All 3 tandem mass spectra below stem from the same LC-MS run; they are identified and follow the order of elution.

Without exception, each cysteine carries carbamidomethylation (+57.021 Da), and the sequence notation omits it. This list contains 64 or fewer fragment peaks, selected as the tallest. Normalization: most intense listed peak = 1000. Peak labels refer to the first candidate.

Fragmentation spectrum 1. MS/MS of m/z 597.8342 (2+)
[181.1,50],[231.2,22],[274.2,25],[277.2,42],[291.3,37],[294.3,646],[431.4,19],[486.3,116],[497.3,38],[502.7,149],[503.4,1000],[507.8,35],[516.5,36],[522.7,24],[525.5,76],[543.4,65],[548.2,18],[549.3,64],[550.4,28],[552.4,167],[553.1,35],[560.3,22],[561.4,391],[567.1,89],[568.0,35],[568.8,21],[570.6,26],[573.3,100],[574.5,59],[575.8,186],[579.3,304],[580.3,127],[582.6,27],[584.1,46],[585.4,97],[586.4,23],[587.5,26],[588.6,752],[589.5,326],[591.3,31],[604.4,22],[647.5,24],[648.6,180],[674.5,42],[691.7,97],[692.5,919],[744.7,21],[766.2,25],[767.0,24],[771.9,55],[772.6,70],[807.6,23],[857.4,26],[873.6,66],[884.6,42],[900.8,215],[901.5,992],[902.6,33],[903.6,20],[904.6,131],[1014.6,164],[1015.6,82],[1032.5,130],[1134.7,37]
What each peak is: 181.1 [y1+ +R(+6)]; 294.3 [y2+ +L]; 692.5 [y6+]; 807.6 [y7+ +D]; 904.6 [y8+ +P]; 1032.5 [y9+ +Q]; 291.3 [b2+ +R(+6)Q]; 503.4 [b4+ +PD]; 604.4 [b5+ +T]; 772.6 [b7+ +PA]; 901.5 [b8+ +E]; 1014.6 [b9+ +L]; 277.2 [y2-NH3+]; 674.5 [y6-H2O+]; 274.2 [b2-NH3+]; 486.3 [b4-NH3+]; 873.6 [a8+]; 588.6 [precursor-H2O++]; 902.6 [b8+ 13C]
Likeliest peptide: R(+6)QPDTPAELR(+6)
Certainty: 0.99
Cleavages seen: 8 of 9
Taxon: Mus musculus
Observed mass: 1193.654 Da

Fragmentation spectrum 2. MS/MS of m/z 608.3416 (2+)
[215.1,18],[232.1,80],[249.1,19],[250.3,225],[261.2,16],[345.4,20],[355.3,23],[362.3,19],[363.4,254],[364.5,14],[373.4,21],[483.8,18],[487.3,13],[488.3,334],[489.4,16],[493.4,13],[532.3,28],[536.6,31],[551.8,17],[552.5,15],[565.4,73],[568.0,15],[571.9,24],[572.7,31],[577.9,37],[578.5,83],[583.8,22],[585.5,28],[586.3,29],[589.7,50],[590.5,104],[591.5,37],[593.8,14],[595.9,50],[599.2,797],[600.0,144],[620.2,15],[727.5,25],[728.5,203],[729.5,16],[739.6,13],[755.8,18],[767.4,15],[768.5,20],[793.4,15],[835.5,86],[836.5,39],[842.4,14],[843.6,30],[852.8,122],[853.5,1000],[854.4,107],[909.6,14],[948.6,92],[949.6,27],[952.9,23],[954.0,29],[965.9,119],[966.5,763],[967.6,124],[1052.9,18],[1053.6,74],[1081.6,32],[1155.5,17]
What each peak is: 250.3 [y2+ +PK(+6)]; 363.4 [y3+ +L]; 728.5 [y6+ +SYD]; 843.6 [y7+ +D]; 1053.6 [y9+ +PI]; 373.4 [b3+ +R(+6)PI]; 488.3 [b4+ +D]; 853.5 [b7+ +SYD]; 966.5 [b8+ +L]; 532.3 [b9++ +P]; 355.3 [b3-H2O+]; 835.5 [b7-H2O+]; 948.6 [b8-H2O+]; 599.2 [precursor-H2O++]; 364.5 [y3+ 13C]; 489.4 [b4+ 13C]; 729.5 [y6+ 13C]; 854.4 [b7+ 13C]; 967.6 [b8+ 13C]
Likeliest peptide: R(+6)PIDSYDLPK(+6)
Certainty: 0.99
Cleavages seen: 6 of 9
Taxon: Mus musculus
Observed mass: 1214.669 Da

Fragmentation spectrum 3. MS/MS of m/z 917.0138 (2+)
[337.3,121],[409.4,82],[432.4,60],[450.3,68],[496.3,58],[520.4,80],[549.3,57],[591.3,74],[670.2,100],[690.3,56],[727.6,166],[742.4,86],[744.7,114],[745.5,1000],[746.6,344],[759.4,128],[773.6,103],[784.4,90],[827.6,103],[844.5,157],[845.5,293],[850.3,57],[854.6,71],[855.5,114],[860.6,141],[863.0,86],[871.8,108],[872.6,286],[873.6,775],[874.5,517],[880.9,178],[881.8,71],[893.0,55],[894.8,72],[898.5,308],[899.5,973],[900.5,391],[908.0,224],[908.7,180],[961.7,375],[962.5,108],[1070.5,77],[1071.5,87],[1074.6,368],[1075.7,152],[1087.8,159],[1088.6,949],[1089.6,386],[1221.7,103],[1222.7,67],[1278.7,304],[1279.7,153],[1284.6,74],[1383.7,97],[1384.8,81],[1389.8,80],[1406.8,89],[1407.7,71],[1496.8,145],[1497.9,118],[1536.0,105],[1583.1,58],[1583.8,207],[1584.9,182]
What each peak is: 337.3 [y3+ +SPK(+6)]; 450.3 [y4+ +L]; 549.3 [y5+ +V]; 745.5 [y7+ +PV]; 860.6 [y8+ +D]; 961.7 [y9+ +T]; 1074.6 [y10+ +I]; 1221.7 [y11+ +F]; 1278.7 [y12+ +G]; 1406.8 [y13+ +Q]; 1536.0 [y14+ +E]; 850.3 [y15++ +Y]; 759.4 [b6+]; 872.6 [b7+ +I]; 1088.6 [b9+ +TD]; 1284.6 [b11+ +PV]; 1383.7 [b12+ +V]; 1496.8 [b13+ +L]; 1583.8 [b14+ +S]; 432.4 [y4-H2O+]; 727.6 [y7-H2O+]; 1389.8 [y13-NH3+]; 409.4 [b3-H2O+]; 742.4 [b6-NH3+]; 854.6 [b7-H2O+]; 855.5 [b7-NH3+]; 1070.5 [b9-H2O+]; 1071.5 [b9-NH3+]; 844.5 [a7+]; 908.0 [precursor-H2O++]; 746.6 [y7+ 13C]; 962.5 [y9+ 13C]; 1075.7 [y10+ 13C]; 1089.6 [b9+ 13C]; 1222.7 [y11+ 13C]; 1279.7 [y12+ 13C]; 1384.8 [b12+ 13C]; 1407.7 [y13+ 13C]; 1497.9 [b13+ 13C]; 1584.9 [b14+ 13C]
Likeliest peptide: K(+6)YEQGFITDPVVLSPK(+6)
Certainty: 0.99
Cleavages seen: 13 of 15
Taxon: Mus musculus
Observed mass: 1832.013 Da

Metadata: In terms of species, the sample is from Mus musculus. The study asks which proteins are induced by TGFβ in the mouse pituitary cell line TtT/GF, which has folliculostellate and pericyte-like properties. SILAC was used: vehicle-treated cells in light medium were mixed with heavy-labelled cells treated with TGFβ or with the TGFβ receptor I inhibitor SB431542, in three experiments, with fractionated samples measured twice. Sample details: strain: TtT/GF; material: cultured cells; silac mix: vehicle (light) and SB431542 TGFβ receptor I inhibitor (heavy); fraction: fraction 10. The sample was digested using trypsin. Instrument used: LTQ Orbitrap. Expect fragment mass errors of up to 0.5 m/z.